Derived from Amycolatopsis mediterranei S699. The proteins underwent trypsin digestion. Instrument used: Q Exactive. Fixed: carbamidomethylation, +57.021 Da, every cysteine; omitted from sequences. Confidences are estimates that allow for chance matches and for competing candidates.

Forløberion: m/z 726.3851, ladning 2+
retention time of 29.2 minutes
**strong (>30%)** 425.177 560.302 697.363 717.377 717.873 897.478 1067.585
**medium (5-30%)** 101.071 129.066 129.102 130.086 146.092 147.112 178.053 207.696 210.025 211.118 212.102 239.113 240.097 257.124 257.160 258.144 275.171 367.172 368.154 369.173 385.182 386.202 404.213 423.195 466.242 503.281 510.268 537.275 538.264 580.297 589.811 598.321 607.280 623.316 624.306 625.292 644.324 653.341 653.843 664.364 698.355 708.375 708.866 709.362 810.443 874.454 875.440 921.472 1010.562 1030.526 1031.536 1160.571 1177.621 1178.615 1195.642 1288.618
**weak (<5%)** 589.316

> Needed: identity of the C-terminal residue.
It is lysine (K).

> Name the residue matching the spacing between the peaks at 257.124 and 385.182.
The gap is 128.058, which matches glutamine (Q), residue mass 128.059.

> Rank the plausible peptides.
QQQGLSLHGVEQK (0.99)

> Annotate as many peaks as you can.
101.071: a1, 129.102: y1-H2O, 130.086: y1-NH3, 147.112: y1, 239.113: b2-H2O, 240.097: b2-NH3, 257.124: b2, 257.160: y2-H2O, 258.144: y2-NH3, 275.171: y2, 367.172: b3-H2O, 368.154: b3-NH3, 385.182: b3, 386.202: y3-H2O, 404.213: y3, 423.195: internal HGVE, 425.177: b4-NH3, 466.242: b9-H2O^2, 503.281: y4, 537.275: b5-H2O, 538.264: b5-NH3, 560.302: y5, 580.297: b11-H2O^2, 589.316: y11-H2O^2, 589.811: y11-NH3^2, 598.321: y11^2, 624.306: b6-H2O, 625.292: b6-NH3, 644.324: b12-H2O^2, 653.843: y12-NH3^2, 697.363: y6, 717.377: precursor-H2O^2, 717.873: precursor-NH3^2, 810.443: y7, 874.454: b8-H2O, 875.440: b8-NH3, 897.478: y8, 1010.562: y9, 1067.585: y10, 1160.571: b11-NH3, 1177.621: y11-H2O, 1178.615: y11-NH3, 1195.642: y11, 1288.618: b12-NH3

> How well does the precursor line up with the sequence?
Using the theoretical m/z of 726.3837, one obtains an error of +1.9 ppm.

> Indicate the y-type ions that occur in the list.
y1, y2, y3, y4, y5, y6, y7, y8, y9, y10 and y11.